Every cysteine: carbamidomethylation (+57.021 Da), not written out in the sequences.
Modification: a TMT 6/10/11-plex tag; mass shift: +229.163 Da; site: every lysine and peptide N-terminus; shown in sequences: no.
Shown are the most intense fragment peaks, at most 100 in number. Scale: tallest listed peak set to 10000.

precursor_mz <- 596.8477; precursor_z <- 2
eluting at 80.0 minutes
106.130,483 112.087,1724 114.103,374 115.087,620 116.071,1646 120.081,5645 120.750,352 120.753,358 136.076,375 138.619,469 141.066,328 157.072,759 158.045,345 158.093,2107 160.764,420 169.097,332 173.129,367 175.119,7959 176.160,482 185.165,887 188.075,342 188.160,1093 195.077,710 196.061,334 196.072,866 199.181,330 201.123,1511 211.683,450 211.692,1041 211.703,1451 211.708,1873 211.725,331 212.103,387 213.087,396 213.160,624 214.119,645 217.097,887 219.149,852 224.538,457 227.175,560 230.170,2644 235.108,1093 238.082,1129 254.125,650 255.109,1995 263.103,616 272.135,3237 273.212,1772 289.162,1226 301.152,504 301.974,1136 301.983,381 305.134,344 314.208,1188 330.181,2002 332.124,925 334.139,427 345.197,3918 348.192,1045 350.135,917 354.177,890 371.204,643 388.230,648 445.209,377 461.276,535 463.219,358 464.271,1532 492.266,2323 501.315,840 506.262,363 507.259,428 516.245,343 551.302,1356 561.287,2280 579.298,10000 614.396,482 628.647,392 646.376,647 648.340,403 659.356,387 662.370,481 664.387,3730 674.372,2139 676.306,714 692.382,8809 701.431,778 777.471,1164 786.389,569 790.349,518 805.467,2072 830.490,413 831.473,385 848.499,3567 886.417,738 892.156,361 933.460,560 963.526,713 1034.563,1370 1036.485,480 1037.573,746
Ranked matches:
1. DFSLLVNR	very likely, 95%
PTMs: only the fixed ones
Elemental formula: C51[13C]4H90N13[15N]O15
Error: -0.5 ppm
Bonds covered: 7 of 7
Measured neutral mass: 1191.681 Da
Labelled peaks: imm R-NH3 = 112.09, imm F = 120.08, y1-NH3 = 158.09, internal SL-CO = 173.13, y1 = 175.12, internal LV-CO = 185.17, internal LL-CO = 199.18, internal SL = 201.12, internal LV = 213.16, internal VN = 214.12, internal FS-H2O = 217.10, internal LL = 227.18, intact tag = 230.17, internal FS = 235.11, y2-NH3 = 272.14, y2 = 289.16, internal SLL = 314.21, internal FSL-H2O = 330.18, b1 = 345.20, internal FSL = 348.19, y3-NH3 = 371.20, y3 = 388.23, internal FSLL = 461.28, a2 = 464.27, b2 = 492.27, y4 = 501.32, a3 = 551.30, b3-H2O = 561.29, b3 = 579.30, y5 = 614.40, a4 = 664.39, b4-H2O = 674.37, b4 = 692.38, y6 = 701.43, a5 = 777.47, b5 = 805.47, y7-H2O = 830.49, y7-NH3 = 831.47, y7 = 848.50

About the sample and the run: Taxonomy: Drosophila melanogaster. Sample conditions: material: whole embryos; time: 3-5 h after egg laying (post-MZT); extract: iPOND streptavidin pull-down of EdU-labelled nascent chromatin; multiplexed conditions: EdU pulse and thymidine chase replicates. Digest: trypsin. The data were collected using HCD fragmentation.